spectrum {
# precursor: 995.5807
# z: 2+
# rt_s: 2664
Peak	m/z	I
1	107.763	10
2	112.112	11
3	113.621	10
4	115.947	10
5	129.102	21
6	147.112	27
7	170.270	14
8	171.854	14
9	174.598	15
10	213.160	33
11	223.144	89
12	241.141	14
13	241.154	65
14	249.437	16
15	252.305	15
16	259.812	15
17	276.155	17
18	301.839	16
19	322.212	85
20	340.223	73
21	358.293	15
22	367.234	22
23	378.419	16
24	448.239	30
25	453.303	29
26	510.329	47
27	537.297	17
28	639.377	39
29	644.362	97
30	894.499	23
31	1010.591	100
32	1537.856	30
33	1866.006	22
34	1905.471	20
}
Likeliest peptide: [Delta:H(2)C(2)]-ITVIGEVNKPGVIPVATEK [probable, 90%]
Mass error: -2.1 ppm; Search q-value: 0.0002; Organism: Prevotella intermedia; Order not fixed by the main ion series: I1-T2, V7-K9, P10-I13, P14-V15, A16-T17
Annotation:
112.112 → a1
129.102 → y1-H2O
147.112 → y1
213.160 → a2
223.144 → b2-H2O
241.154 → b2
276.155 → y2
322.212 → b3-H2O
340.223 → b3
367.234 → int. PGVI
448.239 → y4
453.303 → b4
510.329 → b5
639.377 → b6
644.362 → y6
1010.591 → y10
1537.856 → y15

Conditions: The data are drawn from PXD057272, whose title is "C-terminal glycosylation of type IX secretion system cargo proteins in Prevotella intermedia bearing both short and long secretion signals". The origin of the sample is Prevotella intermedia ATCC 25611 = DSM 20706. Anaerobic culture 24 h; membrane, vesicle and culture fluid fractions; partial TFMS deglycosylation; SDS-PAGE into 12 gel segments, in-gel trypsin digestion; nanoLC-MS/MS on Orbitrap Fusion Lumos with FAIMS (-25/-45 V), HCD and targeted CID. Sample conditions: strain: ATCC 25611; medium: brain-heart infusion and tryptic soy broth with hemin, vitamin K and cysteine; time: 24 h growth. Enzymatic digestion was performed using trypsin. Acquired on Orbitrap Fusion Lumos.